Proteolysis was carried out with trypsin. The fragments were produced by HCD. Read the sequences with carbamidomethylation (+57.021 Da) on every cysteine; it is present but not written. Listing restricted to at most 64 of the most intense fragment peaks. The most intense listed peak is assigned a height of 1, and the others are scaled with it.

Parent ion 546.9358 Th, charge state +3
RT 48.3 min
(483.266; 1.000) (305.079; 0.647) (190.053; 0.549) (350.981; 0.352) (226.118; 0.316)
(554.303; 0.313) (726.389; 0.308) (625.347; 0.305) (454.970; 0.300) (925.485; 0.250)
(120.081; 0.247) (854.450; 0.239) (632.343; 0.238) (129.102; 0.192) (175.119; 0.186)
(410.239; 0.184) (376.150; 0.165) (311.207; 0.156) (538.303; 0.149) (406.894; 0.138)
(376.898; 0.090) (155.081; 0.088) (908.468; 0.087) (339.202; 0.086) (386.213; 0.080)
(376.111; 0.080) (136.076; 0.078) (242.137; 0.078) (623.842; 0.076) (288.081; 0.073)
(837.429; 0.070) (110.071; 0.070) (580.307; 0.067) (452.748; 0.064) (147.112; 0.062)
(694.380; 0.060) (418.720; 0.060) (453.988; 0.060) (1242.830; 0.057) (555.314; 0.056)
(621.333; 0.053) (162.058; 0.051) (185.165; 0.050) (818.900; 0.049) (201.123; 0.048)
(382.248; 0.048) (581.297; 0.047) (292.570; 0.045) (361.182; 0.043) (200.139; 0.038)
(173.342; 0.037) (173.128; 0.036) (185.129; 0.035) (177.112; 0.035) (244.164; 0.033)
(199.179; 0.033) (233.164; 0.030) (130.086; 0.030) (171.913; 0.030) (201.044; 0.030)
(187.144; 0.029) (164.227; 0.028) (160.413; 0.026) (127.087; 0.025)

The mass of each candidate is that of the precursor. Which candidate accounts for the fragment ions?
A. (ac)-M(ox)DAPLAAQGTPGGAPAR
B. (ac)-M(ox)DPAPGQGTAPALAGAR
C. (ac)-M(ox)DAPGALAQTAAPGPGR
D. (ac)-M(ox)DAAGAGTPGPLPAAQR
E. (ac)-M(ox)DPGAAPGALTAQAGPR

(ac)-M(ox)DAPGALAQTAAPGPGR (C).

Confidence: high, 99%
Assigned peaks:
483.266  y5
305.079  b2
190.053  b1
226.118  int. APG
554.303  y6
726.389  y8
625.347  y7
925.485  y10
854.450  y9
632.343  y14^2+
175.119  y1
410.239  int. PGALA
155.081  int. PG
339.202  int. PGAL
386.213  y4
242.137  y5^2+
418.720  y9-H2O^2+
162.058  a1
185.129  int. AL
127.087  int. PG-CO